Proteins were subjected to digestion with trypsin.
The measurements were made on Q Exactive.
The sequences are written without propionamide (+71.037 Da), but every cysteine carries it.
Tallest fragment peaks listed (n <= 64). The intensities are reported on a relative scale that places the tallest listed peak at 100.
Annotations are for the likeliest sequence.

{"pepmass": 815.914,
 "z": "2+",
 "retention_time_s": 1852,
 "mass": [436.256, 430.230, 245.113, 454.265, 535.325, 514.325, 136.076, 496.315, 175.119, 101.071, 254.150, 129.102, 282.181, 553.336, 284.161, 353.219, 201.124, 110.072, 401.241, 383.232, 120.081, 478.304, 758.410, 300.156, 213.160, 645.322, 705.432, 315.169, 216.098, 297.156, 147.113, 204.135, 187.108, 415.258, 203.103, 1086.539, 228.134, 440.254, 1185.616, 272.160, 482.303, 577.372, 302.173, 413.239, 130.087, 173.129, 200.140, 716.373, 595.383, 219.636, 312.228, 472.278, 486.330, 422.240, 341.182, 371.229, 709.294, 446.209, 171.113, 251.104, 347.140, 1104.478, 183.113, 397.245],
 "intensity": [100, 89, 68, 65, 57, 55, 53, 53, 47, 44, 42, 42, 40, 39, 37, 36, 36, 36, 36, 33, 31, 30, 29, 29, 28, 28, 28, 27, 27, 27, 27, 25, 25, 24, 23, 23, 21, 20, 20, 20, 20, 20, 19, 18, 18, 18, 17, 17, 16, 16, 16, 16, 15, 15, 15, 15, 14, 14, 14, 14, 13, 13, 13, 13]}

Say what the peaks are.
101.071: immonium Q
129.102: y1-H2O+
130.087: y1-NH3+
147.113: y1+
187.108: b2+
204.135: y2+
297.156: b3-H2O+
315.169: b3+
430.230: y4+
446.209: b4+
645.322: y6+
758.410: y7+
1086.539: y10+
1185.616: y11+

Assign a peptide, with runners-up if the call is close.
VSQMVDNVLSQPEGK (confidence 99%)

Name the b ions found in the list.
b2, b3 and b4.

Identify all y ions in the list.
y1, y2, y4, y6, y7, y10 and y11.